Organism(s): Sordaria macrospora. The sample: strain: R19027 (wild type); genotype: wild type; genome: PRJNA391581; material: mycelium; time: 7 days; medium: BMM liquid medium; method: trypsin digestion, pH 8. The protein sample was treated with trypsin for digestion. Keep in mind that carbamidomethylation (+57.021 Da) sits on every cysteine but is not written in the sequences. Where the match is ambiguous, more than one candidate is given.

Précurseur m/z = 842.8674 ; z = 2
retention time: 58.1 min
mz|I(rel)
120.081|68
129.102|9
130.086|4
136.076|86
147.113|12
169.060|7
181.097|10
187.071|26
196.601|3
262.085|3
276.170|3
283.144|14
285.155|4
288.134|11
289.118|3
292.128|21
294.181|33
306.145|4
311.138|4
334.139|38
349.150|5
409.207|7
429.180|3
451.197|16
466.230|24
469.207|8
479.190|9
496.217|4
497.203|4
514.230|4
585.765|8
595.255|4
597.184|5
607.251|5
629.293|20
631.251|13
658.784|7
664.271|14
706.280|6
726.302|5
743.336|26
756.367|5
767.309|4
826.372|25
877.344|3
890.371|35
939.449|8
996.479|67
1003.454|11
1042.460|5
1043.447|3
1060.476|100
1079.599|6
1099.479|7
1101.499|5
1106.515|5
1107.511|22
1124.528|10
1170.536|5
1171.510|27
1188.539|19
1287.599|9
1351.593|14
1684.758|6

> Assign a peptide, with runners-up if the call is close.
EGFYQGIM[Oxidation]NYGDFK
Reliability: 0.99

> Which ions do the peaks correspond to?
120.081 (Imm-F) | 129.102 (y1-H2O+) | 130.086 (y1-NH3+) | 136.076 (Imm-Y) | 147.113 (y1+) | 169.060 (b2-H2O+) | 187.071 (b2+) | 262.085 (internal-M[Oxidation]N) | 276.170 (y2-H2O+) | 283.144 (internal-FY-CO) | 292.128 (internal-YQ) | 294.181 (y2+) | 306.145 (a3+) | 311.138 (internal-FY) | 334.139 (b3+) | 349.150 (internal-YQG) | 409.207 (y3+) | 466.230 (y4+) | 469.207 (a4+) | 479.190 (b4-H2O+) | 496.217 (internal-GFYQ) | 497.203 (b4+) | 585.765 (y10-H2O++) | 607.251 (b5-H2O+) | 629.293 (y5+) | 664.271 (b6-H2O+) | 726.302 (y6-NH3+) | 743.336 (y6+) | 826.372 (y7-CH4SO+) | 890.371 (y7+) | 996.479 (y9-CH4SO+) | 1003.454 (y8+) | 1042.460 (y9-H2O+) | 1043.447 (y9-NH3+) | 1060.476 (y9+) | 1171.510 (y10-NH3+) | 1188.539 (y10+) | 1287.599 (y11-CH4SO+) | 1351.593 (y11+)